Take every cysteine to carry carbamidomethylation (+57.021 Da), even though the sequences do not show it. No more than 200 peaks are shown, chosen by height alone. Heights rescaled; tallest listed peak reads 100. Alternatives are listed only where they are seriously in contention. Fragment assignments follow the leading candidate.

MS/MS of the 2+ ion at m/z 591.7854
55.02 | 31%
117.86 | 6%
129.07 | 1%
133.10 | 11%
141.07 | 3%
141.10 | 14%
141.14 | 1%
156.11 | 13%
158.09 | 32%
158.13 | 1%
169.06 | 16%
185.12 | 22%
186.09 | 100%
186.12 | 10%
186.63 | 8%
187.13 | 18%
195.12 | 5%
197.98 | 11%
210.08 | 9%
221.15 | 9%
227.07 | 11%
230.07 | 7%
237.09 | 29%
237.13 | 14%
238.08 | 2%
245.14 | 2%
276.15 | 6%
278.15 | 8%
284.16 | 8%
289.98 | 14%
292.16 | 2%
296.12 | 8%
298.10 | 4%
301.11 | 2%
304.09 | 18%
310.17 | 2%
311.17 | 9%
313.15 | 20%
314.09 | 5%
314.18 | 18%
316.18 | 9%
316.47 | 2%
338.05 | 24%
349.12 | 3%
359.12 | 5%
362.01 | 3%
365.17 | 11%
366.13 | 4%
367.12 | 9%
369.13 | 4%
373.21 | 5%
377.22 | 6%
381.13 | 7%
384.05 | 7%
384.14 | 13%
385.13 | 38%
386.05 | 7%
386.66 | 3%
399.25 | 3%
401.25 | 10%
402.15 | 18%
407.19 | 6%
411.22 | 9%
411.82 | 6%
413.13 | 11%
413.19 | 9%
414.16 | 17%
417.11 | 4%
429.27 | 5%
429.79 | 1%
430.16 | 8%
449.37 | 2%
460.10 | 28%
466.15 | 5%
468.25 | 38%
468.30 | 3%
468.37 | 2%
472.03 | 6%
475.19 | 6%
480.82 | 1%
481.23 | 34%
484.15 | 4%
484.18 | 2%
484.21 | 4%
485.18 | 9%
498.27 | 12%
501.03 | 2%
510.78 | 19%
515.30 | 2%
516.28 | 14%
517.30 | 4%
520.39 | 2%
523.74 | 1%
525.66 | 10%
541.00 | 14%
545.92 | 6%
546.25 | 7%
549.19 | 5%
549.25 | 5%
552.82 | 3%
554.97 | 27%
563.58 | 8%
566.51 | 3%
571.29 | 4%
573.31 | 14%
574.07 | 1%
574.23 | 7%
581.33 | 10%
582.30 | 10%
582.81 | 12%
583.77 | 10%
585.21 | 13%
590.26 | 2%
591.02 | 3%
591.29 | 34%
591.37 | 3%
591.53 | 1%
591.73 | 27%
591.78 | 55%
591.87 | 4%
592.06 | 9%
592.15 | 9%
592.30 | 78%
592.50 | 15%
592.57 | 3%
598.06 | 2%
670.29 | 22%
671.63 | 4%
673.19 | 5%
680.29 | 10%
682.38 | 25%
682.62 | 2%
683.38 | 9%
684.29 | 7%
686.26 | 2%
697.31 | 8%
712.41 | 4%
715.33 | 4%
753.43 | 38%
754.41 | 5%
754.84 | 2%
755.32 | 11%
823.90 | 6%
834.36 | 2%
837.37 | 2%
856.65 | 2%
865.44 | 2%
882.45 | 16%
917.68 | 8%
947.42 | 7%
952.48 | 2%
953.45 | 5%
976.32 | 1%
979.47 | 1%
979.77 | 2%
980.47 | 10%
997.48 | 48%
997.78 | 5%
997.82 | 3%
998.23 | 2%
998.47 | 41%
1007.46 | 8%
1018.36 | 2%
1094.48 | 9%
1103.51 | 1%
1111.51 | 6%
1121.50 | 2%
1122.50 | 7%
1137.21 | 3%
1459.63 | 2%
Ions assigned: a2+ 158.09; b2-NH3+ 169.06; b2+ 186.09; b3+ 301.11; NS[Formyl]E internal 359.12; y3+ 411.22; b4-NH3+ 413.13; b4+ 430.16; y4+ 468.25; b5-NH3+ 484.18; y5+ 581.33; b6-NH3+ 585.21; p++ 591.78; y6+ 682.38; y6+ M+1 683.38; b7-H2O+ 697.31; b7+ 715.33; y7+ 753.43; b8-NH3+ 755.32; y8-NH3+ 865.44; y8+ 882.45; y9-H2O+ 979.47; y9-NH3+ 980.47; y9+ 997.48; y10-NH3+ 1094.48; y10+ 1111.51
Assignment: ANS[Formyl]EATLGTYK (confidence 90%)
Mods: formylation on S3; Calculated mass: 1181.5564 Da; Precursor mass error: -0.2 ppm; Intensity explained: 28%; Bond coverage: 8 of 10; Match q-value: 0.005

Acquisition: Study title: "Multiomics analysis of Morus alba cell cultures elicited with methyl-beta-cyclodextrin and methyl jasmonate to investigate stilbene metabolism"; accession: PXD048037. Organism: Morus alba. Conditions of this sample: material: suspension culture cells; extract: total protein, phenol extraction, tryptic digest. Protease: trypsin. Peptides were fragmented with CID and the spectra were recorded on 6550 iFunnel Q-TOF LC/MS.